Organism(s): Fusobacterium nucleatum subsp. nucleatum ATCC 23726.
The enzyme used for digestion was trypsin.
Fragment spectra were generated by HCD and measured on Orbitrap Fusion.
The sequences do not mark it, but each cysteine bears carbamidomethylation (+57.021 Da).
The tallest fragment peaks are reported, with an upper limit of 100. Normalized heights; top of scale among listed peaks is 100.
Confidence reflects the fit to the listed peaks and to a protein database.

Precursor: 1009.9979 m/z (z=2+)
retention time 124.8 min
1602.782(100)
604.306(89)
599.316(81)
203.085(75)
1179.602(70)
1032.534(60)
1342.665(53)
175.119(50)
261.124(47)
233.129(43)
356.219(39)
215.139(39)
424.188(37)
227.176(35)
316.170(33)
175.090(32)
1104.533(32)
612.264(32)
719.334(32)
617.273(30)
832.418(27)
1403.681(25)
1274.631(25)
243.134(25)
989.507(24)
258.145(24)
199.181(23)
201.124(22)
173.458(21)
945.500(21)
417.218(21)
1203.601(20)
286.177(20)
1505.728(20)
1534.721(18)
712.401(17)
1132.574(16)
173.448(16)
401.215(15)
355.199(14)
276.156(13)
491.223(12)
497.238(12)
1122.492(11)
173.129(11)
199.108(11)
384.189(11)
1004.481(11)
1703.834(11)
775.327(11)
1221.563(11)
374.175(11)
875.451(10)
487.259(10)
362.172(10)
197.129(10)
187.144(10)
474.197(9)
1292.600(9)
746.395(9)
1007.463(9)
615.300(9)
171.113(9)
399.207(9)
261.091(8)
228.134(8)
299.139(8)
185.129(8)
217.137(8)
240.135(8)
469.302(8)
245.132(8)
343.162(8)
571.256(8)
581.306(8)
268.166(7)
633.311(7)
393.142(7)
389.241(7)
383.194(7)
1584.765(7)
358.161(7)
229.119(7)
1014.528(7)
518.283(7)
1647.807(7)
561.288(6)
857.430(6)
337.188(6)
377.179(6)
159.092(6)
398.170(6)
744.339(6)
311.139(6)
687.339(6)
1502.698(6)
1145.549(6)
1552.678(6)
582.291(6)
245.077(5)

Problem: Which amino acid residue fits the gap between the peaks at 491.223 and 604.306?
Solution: Here the gap is 113.083, a match for leucine or isoleucine (L/I) with its residue mass of 113.084.

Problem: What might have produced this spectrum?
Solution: MAITPYYFSLIDLNSDR
Match probability: 99%
Could also be: nothing close

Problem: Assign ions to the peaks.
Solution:
y1 +R: 175.119
y3 +SD: 377.179
y4 +N: 491.223
y5 +L: 604.306
y6 +D: 719.334
y7 +I: 832.418
y8 +L: 945.500
y9 +S: 1032.534
y10 +F: 1179.602
y11 +Y: 1342.665
y12 +Y: 1505.728
y13 +P: 1602.782
y14 +T: 1703.834
b2 +MA: 203.085
b3 +I: 316.170
b4 +T: 417.218
y4-NH3: 474.197
y9-H2O: 1014.528
y13-H2O: 1584.765
b4-H2O: 399.207
a2: 175.090
internal AIT-H2O: 268.166
internal AIT: 286.177
internal DLN: 343.162
internal TPY: 362.172
internal YFS: 398.170
internal PYY: 424.188
internal PYYF: 571.256

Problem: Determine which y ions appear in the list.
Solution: y1, y3, y4, y5, y6, y7, y8, y9, y10, y11, y12, y13 and y14.

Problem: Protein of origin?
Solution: L-lysine 2,3-aminomutase (kamA, Q8RHX4), residues 59 to 75.

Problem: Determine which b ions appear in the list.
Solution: b2, b3 and b4.

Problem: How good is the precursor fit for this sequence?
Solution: The computed m/z is 1009.9982; the error is therefore -0.3 ppm.